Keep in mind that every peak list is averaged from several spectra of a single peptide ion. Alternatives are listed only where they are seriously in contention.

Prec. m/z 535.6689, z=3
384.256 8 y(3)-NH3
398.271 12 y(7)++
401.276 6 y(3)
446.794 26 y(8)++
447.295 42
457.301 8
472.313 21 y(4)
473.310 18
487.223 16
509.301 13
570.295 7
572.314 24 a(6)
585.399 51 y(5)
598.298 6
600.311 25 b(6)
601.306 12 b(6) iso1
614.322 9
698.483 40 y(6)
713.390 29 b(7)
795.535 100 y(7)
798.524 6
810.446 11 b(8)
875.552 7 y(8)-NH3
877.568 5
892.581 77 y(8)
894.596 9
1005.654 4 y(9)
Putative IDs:
- VLLGGC[Carbamidomethyl]IPPLLALLR (confidence 0.99)
Elemental formula: C75H133N19O17S
Calculated mass: 1603.9848 Da
Backbone bonds with an ion: 7 of 14
Order not fixed by the main ion series: V1-C6, L13-R15

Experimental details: Species sampled: Zea mays. The fragmentation method was CID.